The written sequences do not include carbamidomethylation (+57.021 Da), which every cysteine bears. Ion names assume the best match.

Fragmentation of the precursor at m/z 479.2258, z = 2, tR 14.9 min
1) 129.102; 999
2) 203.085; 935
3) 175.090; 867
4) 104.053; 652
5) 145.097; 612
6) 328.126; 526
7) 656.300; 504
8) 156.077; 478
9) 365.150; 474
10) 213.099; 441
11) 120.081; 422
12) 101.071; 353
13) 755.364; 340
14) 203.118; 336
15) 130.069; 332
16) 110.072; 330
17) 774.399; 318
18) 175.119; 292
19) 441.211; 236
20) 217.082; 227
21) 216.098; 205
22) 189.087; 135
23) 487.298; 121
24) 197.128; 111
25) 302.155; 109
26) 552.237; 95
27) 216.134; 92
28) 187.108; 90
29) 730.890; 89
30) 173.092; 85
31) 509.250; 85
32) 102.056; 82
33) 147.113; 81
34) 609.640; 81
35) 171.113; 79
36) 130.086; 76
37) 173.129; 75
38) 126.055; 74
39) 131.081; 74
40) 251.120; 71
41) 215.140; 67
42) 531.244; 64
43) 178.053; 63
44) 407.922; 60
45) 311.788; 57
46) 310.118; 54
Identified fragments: 203.085 [b_2], 175.090 [a_2], 104.053 [immonium M], 328.126 [y_3], 656.300 [y_6], 156.077 [y_1], 213.099 [y_2], 101.071 [immonium Q], 755.364 [y_7], 110.072 [immonium H], 441.211 [y_4], 216.098 [internal-SQ], 302.155 [b_3], 552.237 [y_5-NH3], 187.108 [internal-VS], 171.113 [internal-AV], 310.118 [y_3-H2O]
Likeliest peptide: MAVSQIDGH [0.99]
Elemental formula: C39H64N12O14S | Mass error: -1.6 ppm | Intensity explained: 53% | Cleavages seen: 6 of 8 | Observed mass: 956.437 Da

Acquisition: Species sampled: Homo sapiens. Recorded for this sample: material: ejaculated spermatozoa. MS2 fragmentation method: HCD.